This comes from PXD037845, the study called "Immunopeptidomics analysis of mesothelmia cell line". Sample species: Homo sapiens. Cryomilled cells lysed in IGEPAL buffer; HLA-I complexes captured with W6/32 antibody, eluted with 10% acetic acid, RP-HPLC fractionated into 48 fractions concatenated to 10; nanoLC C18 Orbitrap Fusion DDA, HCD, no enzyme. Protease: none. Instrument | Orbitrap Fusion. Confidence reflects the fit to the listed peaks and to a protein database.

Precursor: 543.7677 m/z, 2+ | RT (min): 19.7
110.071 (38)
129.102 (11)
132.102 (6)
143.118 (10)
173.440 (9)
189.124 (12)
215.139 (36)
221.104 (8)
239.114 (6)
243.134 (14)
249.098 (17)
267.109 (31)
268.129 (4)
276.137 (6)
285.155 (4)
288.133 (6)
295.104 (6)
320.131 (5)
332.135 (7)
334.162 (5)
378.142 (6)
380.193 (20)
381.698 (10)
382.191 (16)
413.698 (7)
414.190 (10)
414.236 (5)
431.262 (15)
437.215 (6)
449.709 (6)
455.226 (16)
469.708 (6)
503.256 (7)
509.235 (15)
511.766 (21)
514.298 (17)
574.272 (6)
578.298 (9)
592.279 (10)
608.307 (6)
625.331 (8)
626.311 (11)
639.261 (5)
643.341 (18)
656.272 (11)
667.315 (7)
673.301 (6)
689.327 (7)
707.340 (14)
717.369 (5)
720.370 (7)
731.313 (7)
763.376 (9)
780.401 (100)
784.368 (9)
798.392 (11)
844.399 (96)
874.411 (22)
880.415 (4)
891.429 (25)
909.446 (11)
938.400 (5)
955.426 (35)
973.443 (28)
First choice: IEHEM[+15.9949]KNGI (confidence 99%)
Precursor error: +3.0 ppm
Intensity explained: 73%
Bond coverage: 8 of 8
Order not fixed by the main ion series: none
Peaks accounted for: immonium H 110.071 | y1 132.102 | y2 189.124 | a2 215.139 | internal EH-CO 239.114 | b2 243.134 | internal EH-H2O 249.098 | internal EH 267.109 | internal M[+15.9949]K 276.137 | y3-H2O 285.155 | b3 380.193 | y7-H2O++ 413.698 | y7-NH3++ 414.190 | y4-NH3 414.236 | y4 431.262 | b7++ 449.709 | b8-NH3++ 469.708 | b4 509.235 | parent-CH4SO++ 511.766 | y5-CH4SO 514.298 | y5 578.298 | y6-CH4SO 643.341 | b5 656.272 | y6-H2O 689.327 | y6 707.340 | b6-CH4SO 720.370 | y7-CH4SO 780.401 | b6 784.368 | y7 844.399 | b8-CH4SO 891.429 | y8-CH4SO 909.446 | b8-NH3 938.400 | b8 955.426 | y8 973.443